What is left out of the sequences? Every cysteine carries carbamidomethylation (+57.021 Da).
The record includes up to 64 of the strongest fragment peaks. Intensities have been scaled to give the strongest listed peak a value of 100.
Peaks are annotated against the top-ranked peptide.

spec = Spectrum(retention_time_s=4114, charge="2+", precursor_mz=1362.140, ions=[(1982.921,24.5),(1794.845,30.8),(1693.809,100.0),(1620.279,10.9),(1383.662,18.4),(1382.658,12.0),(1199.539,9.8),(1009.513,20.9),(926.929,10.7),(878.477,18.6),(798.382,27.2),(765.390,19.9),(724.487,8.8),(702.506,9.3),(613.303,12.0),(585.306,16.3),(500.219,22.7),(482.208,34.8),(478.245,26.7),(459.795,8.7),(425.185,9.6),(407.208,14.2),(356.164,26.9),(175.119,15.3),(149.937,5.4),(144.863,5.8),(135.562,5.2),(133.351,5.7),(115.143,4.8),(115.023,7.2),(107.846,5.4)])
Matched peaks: 175.12 y1 | 407.21 y3 | 478.25 y4 | 765.39 y7 | 878.48 y8 | 1009.51 y9 | 1382.66 y12 | 1693.81 y15 | 1794.85 y16 | 1982.92 y18 | 356.16 b3 | 500.22 b5 | 613.30 b6 | 798.38 b8 | 425.19 b4-H2O | 482.21 b5-H2O | 585.31 a6 | 1383.66 y12 iso1
Best candidate: [Gln->pyro-Glu]-QMLSGIQGMTPDVQNMMLSSIATMR
Posterior probability: 50%
Next best: [Gln->pyro-Glu]-QMLSGIQGMTPDVQNMMLSSLATMR, 50%

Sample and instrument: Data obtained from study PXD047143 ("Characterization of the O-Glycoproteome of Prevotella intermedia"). Source species: Prevotella intermedia ATCC 25611 = DSM 20706. Digestion enzyme: trypsin. Measured on Orbitrap Fusion Lumos.